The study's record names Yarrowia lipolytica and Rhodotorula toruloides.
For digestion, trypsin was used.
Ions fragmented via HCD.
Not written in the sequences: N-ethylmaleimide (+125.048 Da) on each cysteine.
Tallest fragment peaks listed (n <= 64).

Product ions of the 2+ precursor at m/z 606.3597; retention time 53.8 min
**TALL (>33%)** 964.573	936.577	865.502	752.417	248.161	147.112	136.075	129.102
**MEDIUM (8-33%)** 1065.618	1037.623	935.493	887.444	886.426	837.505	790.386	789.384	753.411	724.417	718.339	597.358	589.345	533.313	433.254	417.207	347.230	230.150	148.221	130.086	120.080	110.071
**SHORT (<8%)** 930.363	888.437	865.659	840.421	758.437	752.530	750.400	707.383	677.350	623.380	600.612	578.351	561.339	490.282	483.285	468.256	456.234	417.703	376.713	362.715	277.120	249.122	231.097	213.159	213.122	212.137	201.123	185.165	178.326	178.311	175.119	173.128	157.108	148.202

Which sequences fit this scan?
RYGIVYLVTK
Probability: 0.99

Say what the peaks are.
147.112 y1, 248.161 y2, 347.230 y3, 623.380 y5, 490.282 b4, 589.345 b5, 752.417 b6, 376.713 b6^2+, 865.502 b7, 433.254 b7^2+, 964.573 b8, 1065.618 b9, 533.313 b9^2+, 129.102 y1-H2O, 130.086 y1-NH3, 230.150 y2-H2O, 1037.623 y9-H2O, 724.417 a6, 837.505 a7, 936.577 a8, 597.358 parent-H2O^2+, 173.128 internal-VT-CO, 185.165 internal-IV-CO, 201.123 internal-VT, 213.159 internal-IV, 136.075 immonium Y

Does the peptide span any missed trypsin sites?
Uncut after R1; total 1.

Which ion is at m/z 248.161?
Identity of m/z 248.161: y2 - the last 2 residues (TK), charge 1+.

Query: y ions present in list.
y1, y2, y3 and y5.